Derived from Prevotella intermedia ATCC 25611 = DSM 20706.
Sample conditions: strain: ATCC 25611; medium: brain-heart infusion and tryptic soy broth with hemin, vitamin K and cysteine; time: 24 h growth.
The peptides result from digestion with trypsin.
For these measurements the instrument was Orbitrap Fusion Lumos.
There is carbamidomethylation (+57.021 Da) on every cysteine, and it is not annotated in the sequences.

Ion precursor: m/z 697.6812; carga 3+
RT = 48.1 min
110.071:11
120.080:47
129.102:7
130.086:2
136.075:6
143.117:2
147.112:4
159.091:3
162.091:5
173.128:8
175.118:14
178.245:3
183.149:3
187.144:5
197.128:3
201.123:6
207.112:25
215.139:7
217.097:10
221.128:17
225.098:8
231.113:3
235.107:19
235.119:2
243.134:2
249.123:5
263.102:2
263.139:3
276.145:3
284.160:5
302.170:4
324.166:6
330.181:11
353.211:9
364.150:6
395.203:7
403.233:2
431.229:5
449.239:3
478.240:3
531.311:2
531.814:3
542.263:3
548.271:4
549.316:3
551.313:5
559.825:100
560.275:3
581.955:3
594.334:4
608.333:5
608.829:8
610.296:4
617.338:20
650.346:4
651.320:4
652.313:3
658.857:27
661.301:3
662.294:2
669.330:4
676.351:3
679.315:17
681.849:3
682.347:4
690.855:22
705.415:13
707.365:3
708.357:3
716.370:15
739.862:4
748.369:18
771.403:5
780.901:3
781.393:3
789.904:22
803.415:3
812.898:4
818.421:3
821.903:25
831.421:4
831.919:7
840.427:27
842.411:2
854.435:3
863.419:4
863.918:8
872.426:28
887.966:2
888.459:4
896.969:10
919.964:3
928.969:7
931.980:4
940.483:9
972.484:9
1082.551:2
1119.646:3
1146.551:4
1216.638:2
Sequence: FSLTFDM[+15.9949]DGLKDLFNRR (high)
Modified residues: oxidation on M7
Mass error: -1.8 ppm
Bond coverage: 11 of 16
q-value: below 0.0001
Precursor neutral mass: 2090.022 Da
Fragment matches:
559.825  y9 2+
120.080  imm(F)
872.426  y14 2+
840.427  y14-CH4SO 2+
658.857  y11-CH4SO 2+
821.903  y13 2+
207.112  a2
789.904  y13-CH4SO 2+
690.855  y11 2+
617.338  y10 2+
235.107  b2
748.369  y12 2+
221.128  internal TF-CO
716.370  y12-CH4SO 2+
175.118  y1
705.415  y5
330.181  b3-H2O
217.097  b2-H2O
896.969  y15-CH4SO 2+
353.211  y5 2+
940.483  y16-CH4SO 2+
972.484  y16 2+
863.918  y14-NH3 2+
173.128  internal SL-CO
608.829  y10-NH3 2+
215.139  internal LT
928.969  y15 2+
364.150  internal TFD
201.123  internal SL
431.229  b4-H2O
187.144  internal LT-CO
284.160  internal SLT-H2O
551.313  y9-NH3 2+
249.123  internal TF
608.333  y10-H2O 2+
682.347  y11-NH3 2+
863.419  y14-H2O 2+
739.862  y12-NH3 2+
812.898  y13-H2O 2+
302.170  internal SLT
919.964  y15-H2O 2+
676.351  parent-CH4SO 3+
581.955  y14 3+
803.415  y6-NH3
231.113  internal TF-H2O
449.239  b4
681.849  y11-H2O 2+
197.128  internal LT-H2O
531.814  y8 2+ isotope
531.311  y8 2+
263.102  internal FD
1216.638  y10-NH3